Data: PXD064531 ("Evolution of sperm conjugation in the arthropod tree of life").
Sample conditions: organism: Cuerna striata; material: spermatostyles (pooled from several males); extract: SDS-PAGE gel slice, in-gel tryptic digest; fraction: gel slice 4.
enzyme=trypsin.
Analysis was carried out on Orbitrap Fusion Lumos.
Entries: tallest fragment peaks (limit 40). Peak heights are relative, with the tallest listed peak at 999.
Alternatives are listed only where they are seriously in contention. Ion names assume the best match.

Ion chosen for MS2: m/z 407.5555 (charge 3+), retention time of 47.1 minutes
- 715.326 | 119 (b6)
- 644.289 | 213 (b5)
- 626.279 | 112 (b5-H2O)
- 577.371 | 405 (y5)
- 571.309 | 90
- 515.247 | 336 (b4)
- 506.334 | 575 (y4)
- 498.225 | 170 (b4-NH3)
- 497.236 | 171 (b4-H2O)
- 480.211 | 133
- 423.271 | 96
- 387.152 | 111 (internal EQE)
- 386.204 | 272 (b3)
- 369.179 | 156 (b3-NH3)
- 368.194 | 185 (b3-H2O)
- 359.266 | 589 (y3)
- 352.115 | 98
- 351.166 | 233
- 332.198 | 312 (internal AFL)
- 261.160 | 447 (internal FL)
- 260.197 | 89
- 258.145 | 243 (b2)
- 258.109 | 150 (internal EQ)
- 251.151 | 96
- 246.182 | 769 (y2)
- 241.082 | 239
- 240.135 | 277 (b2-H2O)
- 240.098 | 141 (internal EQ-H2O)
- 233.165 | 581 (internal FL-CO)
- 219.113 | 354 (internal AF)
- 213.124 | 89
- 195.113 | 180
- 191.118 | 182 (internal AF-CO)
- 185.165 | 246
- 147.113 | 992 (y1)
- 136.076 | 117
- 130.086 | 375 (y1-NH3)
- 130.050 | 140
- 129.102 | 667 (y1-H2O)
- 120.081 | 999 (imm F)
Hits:
- KEQEEAFLVK, 99%
PTMs: none; Mass error: -0.1 ppm; Matched intensity: 84%; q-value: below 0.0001; Neutral mass: 1219.645 Da; Order taken from the database: K1-E2